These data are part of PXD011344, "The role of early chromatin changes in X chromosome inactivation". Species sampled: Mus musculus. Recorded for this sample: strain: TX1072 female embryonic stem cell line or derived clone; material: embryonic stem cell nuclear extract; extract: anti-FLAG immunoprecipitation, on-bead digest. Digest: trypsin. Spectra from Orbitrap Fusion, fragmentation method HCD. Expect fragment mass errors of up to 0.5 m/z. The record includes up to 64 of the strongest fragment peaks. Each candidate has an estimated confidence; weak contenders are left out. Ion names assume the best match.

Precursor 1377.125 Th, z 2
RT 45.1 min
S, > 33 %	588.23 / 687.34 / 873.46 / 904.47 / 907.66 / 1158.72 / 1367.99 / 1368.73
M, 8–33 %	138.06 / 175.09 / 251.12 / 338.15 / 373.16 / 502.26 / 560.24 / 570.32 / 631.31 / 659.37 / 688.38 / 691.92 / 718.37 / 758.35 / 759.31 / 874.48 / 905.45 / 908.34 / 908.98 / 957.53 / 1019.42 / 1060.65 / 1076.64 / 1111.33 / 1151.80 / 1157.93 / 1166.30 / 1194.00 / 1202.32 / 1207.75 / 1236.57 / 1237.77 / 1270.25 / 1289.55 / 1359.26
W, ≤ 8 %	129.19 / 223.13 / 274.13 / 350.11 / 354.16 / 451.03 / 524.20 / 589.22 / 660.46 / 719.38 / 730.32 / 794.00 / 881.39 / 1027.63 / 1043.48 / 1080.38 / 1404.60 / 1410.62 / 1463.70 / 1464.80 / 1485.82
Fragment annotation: 175.09 (y1 +R) | 274.13 (y2 +V) | 373.16 (y3 +V) | 502.26 (y4 +E) | 631.31 (y5 +E) | 718.37 (y6 +S) | 904.47 (y8 +SV) | 1019.42 (y9 +D) | 1076.64 (y10 +G) | 1236.57 (y12 +GC) | 1464.80 (y14 +N(deam)L) | 1151.80 (y22 2+) | 251.12 (b2 +SY) | 350.11 (b3 +V) | 588.23 (b5 +TH) | 687.34 (b6 +V) | 758.35 (b7 +A) | 873.46 (b8 +D) | 1289.55 (b12) | 1404.60 (b13 +N(deam)) | 570.32 (b5-H2O) | 1043.48 (b10-H2O) | 223.13 (a2) | 560.24 (a5) | 659.37 (a6) | 730.32 (a7) | 1367.99 (p-H2O 2+) | 589.22 (b5 iso1) | 688.38 (b6 iso1) | 719.38 (y6 iso1) | 759.31 (b7 iso1) | 874.48 (b8 iso1) | 905.45 (y8 iso1) | 1237.77 (y12 iso1)
Interpretation: SYVTHVADSTNNN(deam)LGCGDSVSEEVVR - possible; alternatively SYVTHVADSTNN(deam)NLGCGDSVSEEVVR - unlikely; alternatively SYVTHVADSTNNNLGCGDSVSEEVVR at M+1 - unlikely; alternatively SYVTHVADSTN(deam)NNLGCGDSVSEEVVR - unlikely
Species: Mus musculus